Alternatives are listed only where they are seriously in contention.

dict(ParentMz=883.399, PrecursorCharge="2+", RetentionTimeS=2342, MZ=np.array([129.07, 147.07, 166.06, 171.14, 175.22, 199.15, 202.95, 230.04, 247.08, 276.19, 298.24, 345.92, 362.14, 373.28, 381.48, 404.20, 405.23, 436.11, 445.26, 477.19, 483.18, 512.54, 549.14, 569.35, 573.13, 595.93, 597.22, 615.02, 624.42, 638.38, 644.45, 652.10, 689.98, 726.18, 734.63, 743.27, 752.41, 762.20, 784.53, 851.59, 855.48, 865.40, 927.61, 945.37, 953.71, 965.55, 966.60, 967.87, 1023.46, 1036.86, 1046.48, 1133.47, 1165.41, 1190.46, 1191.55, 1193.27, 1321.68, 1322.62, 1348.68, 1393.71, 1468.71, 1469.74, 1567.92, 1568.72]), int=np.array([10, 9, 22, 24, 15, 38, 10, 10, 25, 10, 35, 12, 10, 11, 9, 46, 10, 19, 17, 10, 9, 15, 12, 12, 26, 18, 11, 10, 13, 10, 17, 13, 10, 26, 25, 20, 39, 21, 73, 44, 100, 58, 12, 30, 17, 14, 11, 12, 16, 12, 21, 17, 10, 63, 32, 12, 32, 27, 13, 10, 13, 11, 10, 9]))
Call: VVVM[Oxidation]MGSTSDVAHC[Carbamidomethyl]EK (confidence 98%)
PTMs: oxidation on M4 and carbamidomethylation on C14 | Monoisotopic mass: 1764.7845 Da | Intensity explained: 40% | Bond coverage: 12 of 15 | Protein: Bifunctional phosphoribosylaminoimidazole carboxylase/phosphoribosylaminoimidazole succinocarboxamide synthetase isoform X1 (paics, A0AB32TF25) | Taxon: Danio rerio | Observed mass: 1764.783 Da
Fragment matches: y1-H2O = 129.07, y1 = 147.07, a2 = 171.14, b2 = 199.15, y2 = 276.19, b3 = 298.24, y3 = 436.11, b4 = 445.26, y4 = 573.13, y11 2+ = 595.93, y6 = 743.27, y14 2+ = 784.53, y8 = 945.37, b10 = 1023.46, y9 = 1046.48, y10 = 1133.47, y11 = 1190.46, y11 isotope = 1191.55, y12 = 1321.68, y12 isotope = 1322.62

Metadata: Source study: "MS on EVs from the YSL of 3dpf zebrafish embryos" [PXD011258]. The sample originates from Danio rerio. Sample details: material: extracellular vesicles. Enzyme: trypsin. Fragmentation: HCD; instrument: LTQ Orbitrap. The fragment scans are low resolution (about ±0.5 m/z).